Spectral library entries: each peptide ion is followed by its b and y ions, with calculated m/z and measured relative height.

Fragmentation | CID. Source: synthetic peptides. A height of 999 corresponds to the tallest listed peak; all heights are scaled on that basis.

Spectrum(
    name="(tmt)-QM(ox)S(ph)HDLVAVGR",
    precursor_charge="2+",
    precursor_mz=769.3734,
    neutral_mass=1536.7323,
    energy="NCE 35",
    msms={232.1404: (50, "y2"), 331.2088: (100, "y3"), 358.2288: (80, "b1"), 402.2459: (190, "y4"), 433.7458: (10, "y8(2+)"), 462.6778: (30, "b5(2+)"), 501.3144: (110, "y5"), 505.2642: (70, "b2"), 517.2449: (10, "y9(2+)"), 519.2198: (70, "b6(2+)"), 568.7541: (50, "b7(2+)"), 590.7626: (90, "y10(2+)"), 604.2726: (90, "b8(2+)"), 614.3984: (619, "y6"), 653.8068: (110, "b9(2+)"), 672.2626: (100, "b3"), 682.3176: (110, "b10(2+)"), 729.4254: (999, "y7"), 809.3215: (40, "b4"), 866.4843: (250, "y8"), 924.3484: (290, "b5"), 1033.4827: (50, "y9"), 1037.4325: (70, "b6"), 1136.5009: (130, "b7"), 1180.5181: (50, "y10"), 1207.5380: (70, "b8"), 1306.6064: (100, "b9"), 1363.6279: (80, "b10")}
)

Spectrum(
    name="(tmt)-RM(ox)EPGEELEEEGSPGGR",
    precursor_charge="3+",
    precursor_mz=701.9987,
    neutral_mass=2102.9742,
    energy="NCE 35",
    msms={267.1570: (20, "b2(2+)"), 289.1619: (20, "y3"), 331.6783: (230, "b3(2+)"), 386.2713: (310, "b1"), 394.6803: (10, "y8(2+)"), 408.7154: (20, "b5(2+)"), 459.2016: (40, "y9(2+)"), 473.2467: (260, "y5"), 530.2681: (619, "y6"), 537.7580: (440, "b7(2+)"), 580.2650: (80, "y11(2+)"), 594.3000: (220, "b8(2+)"), 644.7862: (130, "y12(2+)"), 659.3107: (999, "y7"), 662.3493: (70, "b3"), 721.8234: (20, "y14(2+)"), 723.3427: (340, "b10(2+)"), 759.4021: (10, "b4"), 788.3533: (929, "y8"), 816.4235: (120, "b5"), 859.8907: (210, "b13(2+)"), 908.4171: (10, "b14(2+)"), 917.3959: (350, "y9"), 936.9278: (30, "b15(2+)"), 945.4661: (10, "b6"), 965.4385: (120, "b16(2+)"), 1030.4800: (190, "y10"), 1074.5087: (40, "b7"), 1159.5226: (120, "y11"), 1187.5928: (20, "b8"), 1442.6394: (170, "y14"), 1445.6780: (10, "b10")}
)

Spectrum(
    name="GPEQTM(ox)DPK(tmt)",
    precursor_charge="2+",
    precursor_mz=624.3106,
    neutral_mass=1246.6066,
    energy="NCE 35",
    msms={473.3285: (999, "y2"), 588.3555: (214, "y3"), 735.3909: (143, "y4"), 775.2927: (214, "b7"), 836.4385: (214, "y5")}
)

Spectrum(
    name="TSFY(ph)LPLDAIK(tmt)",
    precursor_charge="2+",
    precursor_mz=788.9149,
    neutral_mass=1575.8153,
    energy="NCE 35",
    msms={376.2757: (320, "y1"), 443.2840: (20, "y6(2+)"), 489.3598: (160, "y2"), 499.8260: (10, "y7(2+)"), 560.3969: (150, "y3"), 579.1851: (140, "b4"), 621.3408: (10, "y8(2+)"), 675.4238: (250, "y4"), 692.2691: (330, "b5"), 694.8751: (120, "y9(2+)"), 738.3911: (30, "y10(2+)"), 885.5607: (999, "y6"), 902.4059: (70, "b7"), 998.6448: (120, "y7"), 1017.4329: (70, "b8"), 1088.4700: (80, "b9"), 1201.5541: (140, "b10"), 1241.6744: (30, "y8")}
)

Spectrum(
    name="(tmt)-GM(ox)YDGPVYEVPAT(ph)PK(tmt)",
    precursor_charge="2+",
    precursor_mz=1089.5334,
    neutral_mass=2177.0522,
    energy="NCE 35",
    msms={376.2757: (60, "y1"), 434.2271: (10, "b2"), 473.3285: (999, "y2"), 597.2904: (10, "b3"), 654.3425: (20, "y3"), 705.3676: (10, "y10(2+)"), 712.3173: (340, "b4"), 725.3796: (190, "y4"), 769.3388: (20, "b5"), 822.4324: (220, "y5"), 872.9235: (20, "y13(2+)"), 921.5008: (40, "y6"), 946.4412: (20, "y14(2+)"), 965.4600: (70, "b7"), 1050.5433: (410, "y7"), 1128.5233: (20, "b8"), 1213.6067: (30, "y8"), 1257.5659: (70, "b9"), 1312.6752: (20, "y9"), 1356.6343: (250, "b10"), 1466.7494: (100, "y11"), 1524.7242: (20, "b12"), 1705.7382: (20, "b13")}
)

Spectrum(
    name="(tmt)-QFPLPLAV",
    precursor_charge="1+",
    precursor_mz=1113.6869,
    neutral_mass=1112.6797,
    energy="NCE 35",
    msms={358.2288: (280, "b1"), 399.2602: (130, "y4"), 505.2972: (809, "b2"), 602.3500: (150, "b3"), 609.3970: (90, "y6"), 715.4340: (999, "b4"), 756.4655: (130, "y7"), 812.4868: (40, "b5"), 925.5709: (350, "b6"), 996.6080: (250, "b7")}
)

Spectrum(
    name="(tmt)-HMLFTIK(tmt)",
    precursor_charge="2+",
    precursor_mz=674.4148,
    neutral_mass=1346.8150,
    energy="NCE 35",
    msms={367.2291: (565, "b1"), 376.2757: (999, "y1"), 430.2385: (43, "b5(2+)"), 489.3598: (369, "y2"), 498.2696: (673, "b2"), 590.4075: (543, "y3"), 611.3537: (630, "b3"), 737.4759: (890, "y4"), 758.4221: (391, "b4"), 850.5599: (890, "y5"), 859.4698: (239, "b5"), 972.5538: (261, "b6"), 981.6005: (934, "y6")}
)

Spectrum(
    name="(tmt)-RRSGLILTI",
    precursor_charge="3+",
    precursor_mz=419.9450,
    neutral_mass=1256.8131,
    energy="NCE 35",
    msms={132.1019: (50, "y1"), 233.1496: (110, "y2"), 386.2713: (10, "b1"), 400.2586: (30, "b5(2+)"), 456.8007: (250, "b6(2+)"), 513.3427: (959, "b7(2+)"), 542.3724: (410, "b2"), 563.8665: (999, "b8(2+)")}
)